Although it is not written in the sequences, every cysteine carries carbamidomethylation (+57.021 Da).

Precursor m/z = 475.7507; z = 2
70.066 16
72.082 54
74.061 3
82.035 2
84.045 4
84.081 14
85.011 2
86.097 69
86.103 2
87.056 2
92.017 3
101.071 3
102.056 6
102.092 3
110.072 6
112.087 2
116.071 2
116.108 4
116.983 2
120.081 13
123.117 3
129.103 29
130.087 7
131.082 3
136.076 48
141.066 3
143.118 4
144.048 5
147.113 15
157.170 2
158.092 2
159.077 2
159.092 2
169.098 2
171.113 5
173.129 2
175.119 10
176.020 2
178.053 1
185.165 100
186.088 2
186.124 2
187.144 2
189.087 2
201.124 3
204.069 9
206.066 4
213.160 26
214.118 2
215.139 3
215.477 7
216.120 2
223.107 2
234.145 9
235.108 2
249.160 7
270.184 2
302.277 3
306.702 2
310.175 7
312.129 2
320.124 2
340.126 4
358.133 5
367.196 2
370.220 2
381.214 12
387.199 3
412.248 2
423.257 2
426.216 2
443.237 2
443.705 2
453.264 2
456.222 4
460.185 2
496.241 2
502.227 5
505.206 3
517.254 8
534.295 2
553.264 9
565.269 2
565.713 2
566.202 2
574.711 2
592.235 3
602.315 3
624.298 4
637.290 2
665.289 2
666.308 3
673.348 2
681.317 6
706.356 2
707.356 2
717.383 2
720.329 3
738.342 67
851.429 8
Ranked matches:
  VLGGAGDFSK, 0.99
Mods: none; Formula: C42H67N11O14; Calculated mass: 949.4869 Da; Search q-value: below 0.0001; Protein: Similar to Chalcone Isomerase (CHI, D7G2G9); Precursor neutral mass: 949.487 Da; Order not fixed by the main ion series: none
Fragment ions: 72.082 Imm-V | 84.081 Imm-K-NH3 | 86.097 Imm-L/I | 120.081 Imm-F | 129.103 y1-H2O | 130.087 y1-NH3 | 143.118 internal LG-CO | 147.113 y1 | 171.113 internal LG | 185.165 a2 | 186.088 internal GGA | 213.160 b2 | 234.145 y2 | 235.108 internal FS | 270.184 b3 | 320.124 internal GDF | 381.214 y3 | 426.216 y9++ | 496.241 y4 | 553.264 y5 | 624.298 y6 | 681.317 y7 | 720.329 y8-H2O | 738.342 y8 | 851.429 y9

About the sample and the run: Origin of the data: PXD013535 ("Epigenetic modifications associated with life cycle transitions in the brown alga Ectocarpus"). Sampled organism(s): Ectocarpus siliculosus. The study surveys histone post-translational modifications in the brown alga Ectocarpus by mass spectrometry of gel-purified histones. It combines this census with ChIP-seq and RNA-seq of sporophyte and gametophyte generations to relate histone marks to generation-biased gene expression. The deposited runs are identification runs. Digested with trypsin. Spectra were recorded on Q Exactive HF-X using HCD fragmentation.